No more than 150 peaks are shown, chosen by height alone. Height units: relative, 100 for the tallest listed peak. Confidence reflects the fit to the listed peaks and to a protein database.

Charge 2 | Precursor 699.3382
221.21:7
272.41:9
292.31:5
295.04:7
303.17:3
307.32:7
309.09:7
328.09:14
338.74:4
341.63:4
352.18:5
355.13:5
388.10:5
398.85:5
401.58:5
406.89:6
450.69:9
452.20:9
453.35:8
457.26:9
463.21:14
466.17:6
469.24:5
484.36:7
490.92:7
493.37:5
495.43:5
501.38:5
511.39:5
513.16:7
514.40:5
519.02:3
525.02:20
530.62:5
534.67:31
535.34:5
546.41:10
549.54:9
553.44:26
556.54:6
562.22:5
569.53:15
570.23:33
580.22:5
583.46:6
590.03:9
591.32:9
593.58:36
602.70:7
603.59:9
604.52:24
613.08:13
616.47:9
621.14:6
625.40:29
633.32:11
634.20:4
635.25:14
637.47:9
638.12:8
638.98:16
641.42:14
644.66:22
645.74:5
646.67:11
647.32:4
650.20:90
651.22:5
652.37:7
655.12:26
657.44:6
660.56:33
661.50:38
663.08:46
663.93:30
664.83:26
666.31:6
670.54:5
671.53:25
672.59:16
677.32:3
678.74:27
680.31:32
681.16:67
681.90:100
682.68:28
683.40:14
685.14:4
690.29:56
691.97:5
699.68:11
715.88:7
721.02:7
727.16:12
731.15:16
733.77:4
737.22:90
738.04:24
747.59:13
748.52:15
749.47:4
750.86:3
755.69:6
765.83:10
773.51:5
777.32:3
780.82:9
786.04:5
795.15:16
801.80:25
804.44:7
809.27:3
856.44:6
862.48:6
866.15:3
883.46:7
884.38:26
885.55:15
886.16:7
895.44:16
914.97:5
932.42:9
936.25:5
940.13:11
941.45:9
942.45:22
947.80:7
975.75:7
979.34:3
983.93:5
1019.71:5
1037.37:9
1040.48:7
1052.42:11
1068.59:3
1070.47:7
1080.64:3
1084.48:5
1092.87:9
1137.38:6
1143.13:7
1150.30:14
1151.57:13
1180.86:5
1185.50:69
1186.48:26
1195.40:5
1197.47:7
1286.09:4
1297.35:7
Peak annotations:
303.17	y3
328.09	b3
457.26	b4
466.17	y4
553.44	y5
593.58	y11²⁺
633.32	y6-NH3 or a6
650.20	y6
651.22	y6 13C
661.50	b6
690.29	p-H2O²⁺
737.22	y7
738.04	y7 13C
748.52	b7
749.47	b7 13C
884.38	y8
885.55	y8 13C
932.42	b9
941.45	y9
1052.42	y10-H2O
1070.47	y10
1185.50	y11
1186.48	y11 13C
Sequence: IVDEGFSPSYGAR 99%
Molecular formula: C62H92N16O21
Error: -0.3 ppm
Bonds covered: 9 of 12
Source protein: Uncharacterized protein (KP509_15G073100, A0A8T2T701)
Taxon: Ceratopteris richardii
Precursor neutral mass: 1396.662 Da

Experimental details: Sample from Ceratopteris richardii. The sample: run type: fraction series; material: frond extract; extract: native extract, size exclusion chromatography. Digest: trypsin. Acquired on Orbitrap Fusion. Expect fragment mass errors of up to 0.5 m/z.